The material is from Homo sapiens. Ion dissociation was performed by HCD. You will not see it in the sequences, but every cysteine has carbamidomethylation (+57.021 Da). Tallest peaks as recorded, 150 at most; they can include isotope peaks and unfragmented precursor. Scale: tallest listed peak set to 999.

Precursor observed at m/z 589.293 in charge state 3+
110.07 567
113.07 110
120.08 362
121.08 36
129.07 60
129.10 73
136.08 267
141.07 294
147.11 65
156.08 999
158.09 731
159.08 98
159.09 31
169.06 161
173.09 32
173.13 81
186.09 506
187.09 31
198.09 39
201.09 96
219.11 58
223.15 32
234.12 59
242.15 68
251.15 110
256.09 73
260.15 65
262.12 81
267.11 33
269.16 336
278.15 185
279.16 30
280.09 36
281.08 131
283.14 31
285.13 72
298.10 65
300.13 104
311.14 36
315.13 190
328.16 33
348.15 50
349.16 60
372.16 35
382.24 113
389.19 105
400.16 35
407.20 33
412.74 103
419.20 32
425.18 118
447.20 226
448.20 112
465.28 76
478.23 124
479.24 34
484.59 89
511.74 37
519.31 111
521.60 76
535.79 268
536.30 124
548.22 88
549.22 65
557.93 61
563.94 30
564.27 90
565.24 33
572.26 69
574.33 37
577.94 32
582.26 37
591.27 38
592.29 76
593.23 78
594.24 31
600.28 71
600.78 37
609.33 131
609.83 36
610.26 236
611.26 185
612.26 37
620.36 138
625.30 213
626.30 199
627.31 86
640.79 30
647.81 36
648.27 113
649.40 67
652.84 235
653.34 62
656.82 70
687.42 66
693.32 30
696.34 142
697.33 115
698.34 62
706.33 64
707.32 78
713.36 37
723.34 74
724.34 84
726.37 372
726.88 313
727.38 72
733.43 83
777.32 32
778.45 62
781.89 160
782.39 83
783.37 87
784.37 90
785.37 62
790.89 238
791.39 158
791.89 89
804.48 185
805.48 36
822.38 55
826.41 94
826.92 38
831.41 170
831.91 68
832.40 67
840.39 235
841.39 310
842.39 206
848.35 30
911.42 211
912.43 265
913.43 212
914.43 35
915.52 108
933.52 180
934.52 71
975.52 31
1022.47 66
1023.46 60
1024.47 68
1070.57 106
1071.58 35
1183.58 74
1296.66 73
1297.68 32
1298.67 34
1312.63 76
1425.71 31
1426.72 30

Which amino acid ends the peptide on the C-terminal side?
Histidine, written H.

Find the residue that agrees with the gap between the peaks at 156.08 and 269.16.
The gap equals 113.08 and corresponds to leucine or isoleucine (L/I), which has a residue mass of 113.08.

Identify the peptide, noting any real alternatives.
NAEFSFHEALTHLLH [99%]

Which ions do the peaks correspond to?
y1 = 156.08, y2 = 269.16, y3 = 382.24, y4 = 519.31, y4++ = 260.15, y5 = 620.36, y6 = 733.43, y7 = 804.48, y8 = 933.52, y9 = 1070.57, y9++ = 535.79, y10++ = 609.33, y11++ = 652.84, y12++ = 726.37, y12+++ = 484.59, y13++ = 790.89, y14++ = 826.41, b2 = 186.09, b3 = 315.13, y2-H2O = 251.15, y8-H2O = 915.52, y13-H2O++ = 781.89, b2-NH3 = 169.06, b3-NH3 = 298.10, b10-NH3++ = 565.24, a2 = 158.09, int AE-CO = 173.09, int AE = 201.09, int HE = 267.11, int FH = 285.13, int AEF = 348.15, int SFH = 372.16, int LTHL = 465.28, immonium H = 110.07, immonium F = 120.08, immonium F isotope = 121.08, a2 isotope = 159.09, b2 isotope = 187.09, y9++ isotope = 536.30, y10++ isotope = 609.83, y11++ isotope = 653.34, y12++ isotope = 726.88, y12++ 2nd isotope = 727.38, y13-H2O++ isotope = 782.39, y13++ isotope = 791.39, y13++ 2nd isotope = 791.89, y7 isotope = 805.48, y14++ isotope = 826.92, y8 isotope = 934.52, y9 isotope = 1071.58
Probable second peptide in the scan: NANFYLQAGSAFAEMK (3+), giving y1 = 147.11, y2 = 278.15, b3 = 300.13, y3 = 407.20, b4 = 447.20, y4 = 478.23, b5 = 610.26, y5 = 625.30, y6 = 696.34, b6 = 723.34, y7 = 783.37, y8 = 840.39, y9 = 911.42